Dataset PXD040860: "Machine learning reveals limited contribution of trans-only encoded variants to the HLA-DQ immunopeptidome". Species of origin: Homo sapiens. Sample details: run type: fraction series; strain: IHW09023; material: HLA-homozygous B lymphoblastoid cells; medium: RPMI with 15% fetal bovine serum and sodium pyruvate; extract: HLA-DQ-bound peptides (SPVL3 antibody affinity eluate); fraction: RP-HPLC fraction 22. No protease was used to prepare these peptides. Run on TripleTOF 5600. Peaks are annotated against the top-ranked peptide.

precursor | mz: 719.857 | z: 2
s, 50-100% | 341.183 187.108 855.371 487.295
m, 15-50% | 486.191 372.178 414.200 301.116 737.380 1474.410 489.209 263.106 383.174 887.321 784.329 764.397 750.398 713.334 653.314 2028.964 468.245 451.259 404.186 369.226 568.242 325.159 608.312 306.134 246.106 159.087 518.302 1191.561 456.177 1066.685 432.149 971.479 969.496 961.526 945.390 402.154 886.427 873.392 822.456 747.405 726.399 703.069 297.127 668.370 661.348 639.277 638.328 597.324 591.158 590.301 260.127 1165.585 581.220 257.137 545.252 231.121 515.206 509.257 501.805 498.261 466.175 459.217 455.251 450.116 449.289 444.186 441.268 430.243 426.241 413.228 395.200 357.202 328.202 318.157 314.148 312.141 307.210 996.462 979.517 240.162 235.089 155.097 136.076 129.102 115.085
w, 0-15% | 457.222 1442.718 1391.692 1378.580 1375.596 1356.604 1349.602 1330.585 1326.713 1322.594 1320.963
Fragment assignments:
187.108  y2 +PA
341.183  y4 +PG
713.334  y8
784.329  y9 +A
855.371  y10 +A
414.200  b3 +LNW
726.399  b7
1349.602  b14
638.328  b6-NH3
Interpretation: LNWAVAAGAEDPGPA
Assignment confidence: 99%
Mods: none
Monoisotopic mass: 1437.6888 Da
Intensity explained: 17%
Taxon: Homo sapiens